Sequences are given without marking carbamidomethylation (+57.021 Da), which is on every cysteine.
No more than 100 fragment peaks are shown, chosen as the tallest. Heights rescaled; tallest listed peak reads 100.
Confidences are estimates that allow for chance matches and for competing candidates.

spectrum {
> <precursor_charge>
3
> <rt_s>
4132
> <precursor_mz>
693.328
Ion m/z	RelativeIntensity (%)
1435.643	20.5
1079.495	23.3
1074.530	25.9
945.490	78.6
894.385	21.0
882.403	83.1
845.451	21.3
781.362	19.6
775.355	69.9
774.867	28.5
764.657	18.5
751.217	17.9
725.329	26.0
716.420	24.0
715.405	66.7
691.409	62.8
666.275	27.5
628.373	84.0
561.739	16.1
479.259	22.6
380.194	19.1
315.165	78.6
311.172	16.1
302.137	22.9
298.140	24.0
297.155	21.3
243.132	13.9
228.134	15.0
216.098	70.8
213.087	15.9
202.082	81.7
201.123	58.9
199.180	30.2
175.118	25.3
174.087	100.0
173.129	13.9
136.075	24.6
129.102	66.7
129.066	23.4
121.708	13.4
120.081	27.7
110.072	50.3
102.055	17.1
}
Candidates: {"NSLSQVEDMETESPEVKR": 0.99}
Mods: none | Bond coverage: 9 of 17 | Protein: Bromodomain PHD finger transcription factor (Bptf, A2A654) | Protein positions: 1653-1670 | Protein's organism: Mus musculus | Order not fixed by the main ion series: N1-S2, S4-Q5, E7-M9, T11-E12, P14-K17
Explained peaks: immonium E = 102.055, internal-SL-CO = 173.129, a2+ = 174.087, y1+ = 175.118, internal-SL = 201.123, b2+ = 202.082, internal-SQ = 216.098, internal-QV = 228.134, b3-H2O+ = 297.155, b3-NH3+ = 298.140, b3+ = 315.165, y5+ = 628.373, y6+ = 715.405, y12++ = 725.329, y13++ = 774.867, y15++ = 882.403, y8+ = 945.490, y9+ = 1074.530

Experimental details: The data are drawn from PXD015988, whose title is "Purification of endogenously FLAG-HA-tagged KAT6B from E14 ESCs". The sample derives from Mus musculus. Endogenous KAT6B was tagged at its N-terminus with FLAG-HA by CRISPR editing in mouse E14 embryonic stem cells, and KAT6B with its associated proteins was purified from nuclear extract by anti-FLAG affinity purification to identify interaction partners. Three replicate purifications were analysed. Proteins were proteolysed with trypsin. Instrument: Orbitrap Fusion Lumos (fragmentation by HCD).